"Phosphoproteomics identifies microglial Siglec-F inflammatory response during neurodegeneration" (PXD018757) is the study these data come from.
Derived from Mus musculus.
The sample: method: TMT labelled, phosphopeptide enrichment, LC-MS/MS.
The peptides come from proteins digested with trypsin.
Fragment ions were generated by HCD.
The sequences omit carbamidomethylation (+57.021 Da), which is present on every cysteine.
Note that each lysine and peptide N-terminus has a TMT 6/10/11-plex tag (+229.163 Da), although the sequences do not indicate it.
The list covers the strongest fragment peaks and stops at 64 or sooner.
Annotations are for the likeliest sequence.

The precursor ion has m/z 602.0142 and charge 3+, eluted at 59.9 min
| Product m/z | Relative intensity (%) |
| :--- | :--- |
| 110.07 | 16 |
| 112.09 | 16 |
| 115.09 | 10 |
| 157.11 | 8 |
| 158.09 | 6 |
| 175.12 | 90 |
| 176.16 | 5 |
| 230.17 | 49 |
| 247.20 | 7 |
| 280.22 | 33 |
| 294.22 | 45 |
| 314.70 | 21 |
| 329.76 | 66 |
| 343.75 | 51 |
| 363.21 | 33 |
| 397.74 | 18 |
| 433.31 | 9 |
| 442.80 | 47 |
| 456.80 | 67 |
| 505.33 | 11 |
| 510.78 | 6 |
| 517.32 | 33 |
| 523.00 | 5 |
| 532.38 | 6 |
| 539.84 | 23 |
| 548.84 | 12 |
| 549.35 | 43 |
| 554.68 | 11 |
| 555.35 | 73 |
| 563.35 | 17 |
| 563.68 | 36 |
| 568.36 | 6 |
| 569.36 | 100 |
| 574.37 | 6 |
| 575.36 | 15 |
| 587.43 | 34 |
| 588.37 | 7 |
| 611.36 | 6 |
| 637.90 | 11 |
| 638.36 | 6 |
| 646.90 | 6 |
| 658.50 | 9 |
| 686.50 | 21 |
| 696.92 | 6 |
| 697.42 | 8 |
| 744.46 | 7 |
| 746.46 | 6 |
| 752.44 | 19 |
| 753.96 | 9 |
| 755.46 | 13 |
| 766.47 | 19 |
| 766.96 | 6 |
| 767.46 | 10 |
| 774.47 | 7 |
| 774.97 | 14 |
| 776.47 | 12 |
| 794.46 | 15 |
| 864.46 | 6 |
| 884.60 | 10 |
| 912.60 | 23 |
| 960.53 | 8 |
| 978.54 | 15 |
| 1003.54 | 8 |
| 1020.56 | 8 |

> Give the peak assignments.
y1 +R at 175.12, y5(2+) at 314.70, b1 +K at 587.43, b1(2+) at 294.22, b2 +V at 686.50, b2(2+) at 343.75, b4 +PE at 912.60, b4(2+) at 456.80, b5(2+) +P at 505.33, y1-H2O at 157.11, y1-NH3 at 158.09, y5-NH3 at 611.36, y6-H3PO4 at 697.42, y7-H3PO4 at 794.46, y7-H3PO4(2+) at 397.74, y9-H3PO4 at 1020.56, y9-H3PO4(2+) at 510.78, b6-H3PO4(2+) at 539.84, b7-H3PO4(2+) at 588.37, b8-H3PO4(2+) at 637.90, b10-H3PO4(2+) at 766.47, a2 at 658.50, a4 at 884.60, p-H3PO4(3+) at 569.36, imm. R-NH3 at 112.09, intact tag at 230.17

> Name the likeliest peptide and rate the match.
KVPEPS[+79.9663]PVTRR
ID confidence: near certain, 99%

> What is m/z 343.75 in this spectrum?
The ion b2(2+) gives the peak at m/z 343.75; it corresponds to the first 2 residues (KV), charge 2+.

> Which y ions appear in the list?
y1 and y5.